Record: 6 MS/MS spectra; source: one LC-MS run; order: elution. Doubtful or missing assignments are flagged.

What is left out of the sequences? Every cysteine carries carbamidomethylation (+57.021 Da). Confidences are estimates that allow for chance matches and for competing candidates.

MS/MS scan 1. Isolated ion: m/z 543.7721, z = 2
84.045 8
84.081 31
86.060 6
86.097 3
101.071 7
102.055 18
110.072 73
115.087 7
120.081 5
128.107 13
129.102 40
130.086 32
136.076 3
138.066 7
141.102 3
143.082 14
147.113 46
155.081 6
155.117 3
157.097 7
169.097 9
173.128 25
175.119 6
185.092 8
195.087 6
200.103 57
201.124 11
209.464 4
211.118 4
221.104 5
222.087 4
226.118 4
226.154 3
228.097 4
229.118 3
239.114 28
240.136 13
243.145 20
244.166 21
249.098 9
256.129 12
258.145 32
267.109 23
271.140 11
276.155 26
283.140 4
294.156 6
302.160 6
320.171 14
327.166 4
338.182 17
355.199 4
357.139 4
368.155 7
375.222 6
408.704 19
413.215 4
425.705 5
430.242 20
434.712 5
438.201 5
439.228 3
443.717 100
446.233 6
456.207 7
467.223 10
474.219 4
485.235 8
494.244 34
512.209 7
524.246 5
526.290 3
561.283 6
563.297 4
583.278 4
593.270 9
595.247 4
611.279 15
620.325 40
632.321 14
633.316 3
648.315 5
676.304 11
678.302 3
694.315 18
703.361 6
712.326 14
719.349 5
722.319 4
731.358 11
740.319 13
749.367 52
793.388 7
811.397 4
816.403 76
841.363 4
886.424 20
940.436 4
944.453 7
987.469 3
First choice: AAGAP(ox)AAMPASR
Confidence: possible, 45%
Other candidates: AAGAPAAM(ox)PASR (unlikely, 25%)
Positional isomers that this scan does not fully resolve.
Identified fragments for the first candidate: a2 at 115.087, b2 at 143.082, y1 at 175.119, b3 at 200.103, a4 at 243.145, b4 at 271.140, y8++ at 408.704, y4-NH3 at 413.215, y4 at 430.242, y5 at 561.283, y6 at 632.321, y7 at 703.361, y8 at 816.403, y10 at 944.453

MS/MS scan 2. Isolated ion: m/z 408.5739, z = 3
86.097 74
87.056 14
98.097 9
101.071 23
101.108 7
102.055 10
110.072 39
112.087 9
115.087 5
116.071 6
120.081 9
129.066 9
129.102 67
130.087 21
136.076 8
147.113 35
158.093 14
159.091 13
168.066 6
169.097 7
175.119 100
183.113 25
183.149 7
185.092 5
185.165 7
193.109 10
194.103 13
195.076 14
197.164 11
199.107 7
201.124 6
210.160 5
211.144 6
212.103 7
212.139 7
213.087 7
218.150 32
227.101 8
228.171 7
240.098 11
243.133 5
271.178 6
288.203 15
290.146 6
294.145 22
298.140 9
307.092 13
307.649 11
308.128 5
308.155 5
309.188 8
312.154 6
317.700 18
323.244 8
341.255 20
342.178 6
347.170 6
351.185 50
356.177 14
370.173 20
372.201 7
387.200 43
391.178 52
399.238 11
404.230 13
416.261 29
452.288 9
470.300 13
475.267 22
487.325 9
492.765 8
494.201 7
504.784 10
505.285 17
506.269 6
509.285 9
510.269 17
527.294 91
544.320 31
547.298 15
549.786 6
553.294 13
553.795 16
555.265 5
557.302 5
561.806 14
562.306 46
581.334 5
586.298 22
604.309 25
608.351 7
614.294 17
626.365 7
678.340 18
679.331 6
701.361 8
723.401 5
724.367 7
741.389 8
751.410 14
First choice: KVIEQVQ(-nh3)QIR
Confidence: likely, 70%
Other candidates: n/a
Identified fragments: Imm-L/I at 86.097, Imm-Q at 101.071, a1 at 101.108, Imm-E at 102.055, Imm-R-NH3 at 112.087, y1-NH3 at 158.093, y1 at 175.119, b2-H2O at 210.160, b2-NH3 at 211.144, b2 at 228.171, y2-NH3 at 271.178, y2 at 288.203, b3-H2O at 323.244, b3 at 341.255, y3-NH3 at 399.238, y3 at 416.261, b4-H2O at 452.288, b4 at 470.300, y4-H2O at 509.285, y4-NH3 at 510.269, y4 at 527.294, b5-NH3 at 581.334, y5 at 626.365

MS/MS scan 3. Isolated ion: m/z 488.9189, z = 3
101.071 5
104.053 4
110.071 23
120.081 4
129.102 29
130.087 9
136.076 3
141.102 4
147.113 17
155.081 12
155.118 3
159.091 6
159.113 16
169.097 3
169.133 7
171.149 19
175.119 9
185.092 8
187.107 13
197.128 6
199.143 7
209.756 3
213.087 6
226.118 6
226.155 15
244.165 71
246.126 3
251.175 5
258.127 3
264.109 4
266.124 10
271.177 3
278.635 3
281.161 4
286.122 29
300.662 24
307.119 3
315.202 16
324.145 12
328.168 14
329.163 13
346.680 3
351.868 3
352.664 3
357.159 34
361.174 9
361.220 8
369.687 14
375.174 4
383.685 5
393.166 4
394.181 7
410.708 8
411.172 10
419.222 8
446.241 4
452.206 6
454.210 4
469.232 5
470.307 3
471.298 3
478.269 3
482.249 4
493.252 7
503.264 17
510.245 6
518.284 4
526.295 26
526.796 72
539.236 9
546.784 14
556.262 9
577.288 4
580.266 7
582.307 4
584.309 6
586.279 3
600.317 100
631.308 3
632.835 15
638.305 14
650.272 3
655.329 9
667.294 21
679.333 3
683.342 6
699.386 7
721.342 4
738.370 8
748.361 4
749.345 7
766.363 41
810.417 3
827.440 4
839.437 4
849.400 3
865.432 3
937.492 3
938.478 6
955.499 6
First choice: no confident match

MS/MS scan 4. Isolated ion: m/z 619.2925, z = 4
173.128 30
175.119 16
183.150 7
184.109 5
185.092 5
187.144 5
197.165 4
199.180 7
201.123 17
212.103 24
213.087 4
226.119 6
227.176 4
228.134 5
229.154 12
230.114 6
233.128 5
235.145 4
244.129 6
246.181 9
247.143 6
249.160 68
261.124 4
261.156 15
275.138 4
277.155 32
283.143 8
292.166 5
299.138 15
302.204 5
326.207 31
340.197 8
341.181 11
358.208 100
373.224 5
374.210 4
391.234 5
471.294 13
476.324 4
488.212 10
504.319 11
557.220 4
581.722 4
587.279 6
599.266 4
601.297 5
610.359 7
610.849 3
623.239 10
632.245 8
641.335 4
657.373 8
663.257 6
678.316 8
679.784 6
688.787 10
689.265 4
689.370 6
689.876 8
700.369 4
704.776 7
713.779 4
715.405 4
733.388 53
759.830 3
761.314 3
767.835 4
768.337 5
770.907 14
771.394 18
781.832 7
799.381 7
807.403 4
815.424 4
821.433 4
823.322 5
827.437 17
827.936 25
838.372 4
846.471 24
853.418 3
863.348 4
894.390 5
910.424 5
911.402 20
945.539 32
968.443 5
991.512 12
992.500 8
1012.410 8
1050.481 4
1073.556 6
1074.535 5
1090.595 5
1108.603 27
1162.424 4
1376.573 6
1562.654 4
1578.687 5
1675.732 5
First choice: LYYPSQEDEHHSDTLWIPNK as its M+2 isotope
Confidence: probable, 90%
Other candidates: n/a
Chemical formula: C112H158N28O36
Identified fragments: y2-NH3 at 244.129, a2 at 249.160, y2 at 261.156, b2 at 277.155, y3-H2O at 340.197, y3-NH3 at 341.181, y3 at 358.208, y4 at 471.294, int PSQED at 557.220, y5 at 657.373, y17+++ at 678.316, y16++ at 968.443, y9 at 1073.556

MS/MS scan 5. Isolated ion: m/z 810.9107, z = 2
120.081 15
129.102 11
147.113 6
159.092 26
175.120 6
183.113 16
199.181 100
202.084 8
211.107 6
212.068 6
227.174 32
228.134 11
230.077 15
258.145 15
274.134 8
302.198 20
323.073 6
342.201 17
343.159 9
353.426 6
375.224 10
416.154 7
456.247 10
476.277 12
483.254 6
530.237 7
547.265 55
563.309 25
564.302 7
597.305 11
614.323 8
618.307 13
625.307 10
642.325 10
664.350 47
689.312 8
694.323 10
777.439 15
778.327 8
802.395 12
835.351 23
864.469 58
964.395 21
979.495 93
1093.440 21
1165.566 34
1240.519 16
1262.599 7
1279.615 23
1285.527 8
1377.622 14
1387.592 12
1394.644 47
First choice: LLDNWDSLTSTVT(fo)K
Confidence: probable, 90%
Other candidates: n/a
Chemical formula: C71H113N17O26; Precursor mass error: +1.6 ppm
Identified fragments: y1-H2O at 129.102, y1 at 147.113, Imm-W at 159.092, a2 at 199.181, int DN-CO at 202.084, b2 at 227.174, int DN at 230.077, y2-H2O at 258.145, b3 at 342.201, int LDN at 343.159, y3 at 375.224, int DNW at 416.154, b4 at 456.247, y4 at 476.277, y5 at 563.309, b5-NH3 at 625.307, b5 at 642.325, y6 at 664.350, y12-NH3++ at 689.312, y7 at 777.439, parent-NH3++ at 802.395, y8 at 864.469, y9 at 979.495, y10 at 1165.566, y11-NH3 at 1262.599, y11 at 1279.615, y12-NH3 at 1377.622, y12 at 1394.644

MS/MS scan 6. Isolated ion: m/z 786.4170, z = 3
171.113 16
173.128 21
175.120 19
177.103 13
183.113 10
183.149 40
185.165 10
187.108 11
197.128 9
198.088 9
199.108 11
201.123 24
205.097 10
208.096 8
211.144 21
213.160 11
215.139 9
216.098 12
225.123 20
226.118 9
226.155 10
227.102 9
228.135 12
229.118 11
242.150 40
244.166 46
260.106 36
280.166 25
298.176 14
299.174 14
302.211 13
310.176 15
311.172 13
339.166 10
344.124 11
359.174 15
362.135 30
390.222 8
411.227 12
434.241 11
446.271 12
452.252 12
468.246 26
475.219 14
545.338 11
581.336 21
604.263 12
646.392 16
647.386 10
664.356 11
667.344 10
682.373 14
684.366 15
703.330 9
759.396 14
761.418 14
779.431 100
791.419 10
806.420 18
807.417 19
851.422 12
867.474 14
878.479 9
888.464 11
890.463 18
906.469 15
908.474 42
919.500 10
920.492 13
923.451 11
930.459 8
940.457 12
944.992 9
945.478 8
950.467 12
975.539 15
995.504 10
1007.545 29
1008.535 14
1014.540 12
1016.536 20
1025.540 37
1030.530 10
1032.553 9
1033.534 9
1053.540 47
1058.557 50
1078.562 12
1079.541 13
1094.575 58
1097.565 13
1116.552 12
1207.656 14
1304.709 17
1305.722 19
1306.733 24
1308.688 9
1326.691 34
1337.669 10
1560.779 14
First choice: no reliable match

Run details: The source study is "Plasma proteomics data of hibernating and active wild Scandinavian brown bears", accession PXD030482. Sampled organism(s): Ursus arctos arctos. Sample details: material: blood plasma (EDTA); extract: 50K MWCO filter permeate. Proteins were subjected to digestion with trypsin. Instrument: Q Exactive HF (fragmentation by HCD).